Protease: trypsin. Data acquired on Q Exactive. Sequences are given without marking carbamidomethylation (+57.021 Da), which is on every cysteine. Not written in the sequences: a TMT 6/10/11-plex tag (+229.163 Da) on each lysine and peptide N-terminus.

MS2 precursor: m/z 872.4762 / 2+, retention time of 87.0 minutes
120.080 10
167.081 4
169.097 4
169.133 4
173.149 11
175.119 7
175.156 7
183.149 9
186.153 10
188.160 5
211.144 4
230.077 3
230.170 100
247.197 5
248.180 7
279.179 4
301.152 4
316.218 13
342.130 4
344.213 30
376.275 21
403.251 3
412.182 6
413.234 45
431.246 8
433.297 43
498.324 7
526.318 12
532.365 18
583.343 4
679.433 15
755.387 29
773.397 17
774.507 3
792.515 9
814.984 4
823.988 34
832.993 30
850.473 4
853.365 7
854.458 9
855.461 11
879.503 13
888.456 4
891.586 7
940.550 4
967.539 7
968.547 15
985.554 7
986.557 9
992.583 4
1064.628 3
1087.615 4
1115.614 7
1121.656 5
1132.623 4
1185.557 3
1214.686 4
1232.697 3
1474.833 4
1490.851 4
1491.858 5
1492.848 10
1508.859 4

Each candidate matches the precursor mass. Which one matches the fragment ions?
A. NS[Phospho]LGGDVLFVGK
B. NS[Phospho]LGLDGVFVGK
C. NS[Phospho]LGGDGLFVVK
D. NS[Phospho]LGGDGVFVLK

A fits best. Series b and y, matched ions: 8 for A, 5 for B, 4 for C and 4 for D.

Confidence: 99%
Ion assignments: 120.080 [imm. F] | 230.077 [int(GGD)] | 230.170 [whole tag] | 316.218 [a(1)] | 344.213 [b(1)] | 376.275 [y(1)] | 413.234 [b(2)-H3PO4] | 433.297 [y(2)] | 526.318 [b(3)-H3PO4] | 532.365 [y(3)] | 583.343 [b(4)-H3PO4] | 679.433 [y(4)] | 755.387 [b(6)-H3PO4] | 792.515 [y(5)] | 853.365 [b(6)] | 854.458 [b(7)-H3PO4] | 891.586 [y(6)] | 967.539 [b(8)-H3PO4]